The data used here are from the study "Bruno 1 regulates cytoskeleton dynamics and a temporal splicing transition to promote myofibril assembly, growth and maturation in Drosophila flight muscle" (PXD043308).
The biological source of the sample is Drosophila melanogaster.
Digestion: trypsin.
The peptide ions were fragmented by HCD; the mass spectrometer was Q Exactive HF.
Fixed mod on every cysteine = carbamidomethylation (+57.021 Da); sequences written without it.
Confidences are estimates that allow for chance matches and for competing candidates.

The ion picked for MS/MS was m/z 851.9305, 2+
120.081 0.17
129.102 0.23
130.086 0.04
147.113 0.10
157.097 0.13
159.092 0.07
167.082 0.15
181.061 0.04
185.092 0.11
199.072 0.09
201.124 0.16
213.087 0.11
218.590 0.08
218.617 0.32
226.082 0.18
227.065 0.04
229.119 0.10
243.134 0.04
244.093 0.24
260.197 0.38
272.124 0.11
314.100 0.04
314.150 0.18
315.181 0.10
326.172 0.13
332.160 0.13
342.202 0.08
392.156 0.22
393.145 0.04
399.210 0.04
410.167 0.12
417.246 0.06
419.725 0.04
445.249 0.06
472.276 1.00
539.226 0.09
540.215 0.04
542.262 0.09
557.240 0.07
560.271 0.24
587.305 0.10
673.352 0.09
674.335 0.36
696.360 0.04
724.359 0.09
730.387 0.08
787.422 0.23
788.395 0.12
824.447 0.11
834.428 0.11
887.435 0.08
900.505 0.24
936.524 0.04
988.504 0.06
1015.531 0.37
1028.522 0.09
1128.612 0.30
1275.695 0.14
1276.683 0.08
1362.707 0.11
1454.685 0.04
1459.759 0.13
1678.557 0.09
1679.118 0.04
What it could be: {"ENPSFLDLISDPDLK": "99%"}
Modifications: none; Chemical formula: C76H119N17O27; Calculated mass: 1701.8461 Da; Precursor mass error: +0.2 ppm; Bond coverage: 12 of 14; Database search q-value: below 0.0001; Observed mass: 1701.846 Da; Order not fixed by the main ion series: E1-N2, P12-D13
Matched peaks:
- y1, 147.113
- y2, 260.197
- y4, 472.276
- y5, 587.305
- y6, 674.335
- y7, 787.422
- y8, 900.505
- y9, 1015.531
- y10, 1128.612
- y11, 1275.695
- y12, 1362.707
- y13, 1459.759
- y13^2, 730.387
- b2, 244.093
- y1-H2O, 129.102
- y1-NH3, 130.086
- y12-NH3^2, 673.352
- b2-H2O, 226.082
- b2-NH3, 227.065
- b4-H2O, 410.167
- b5-H2O, 557.240
- internal PS-CO, 157.097
- internal PS-H2O, 167.082
- internal PS, 185.092
- internal IS, 201.124
- internal DP, 213.087
- internal LD, 229.119
- internal PSF-H2O, 314.150
- internal PDL, 326.172
- internal PSF, 332.160
- internal LDL, 342.202
- internal PSFLD, 560.271
- Imm-F, 120.081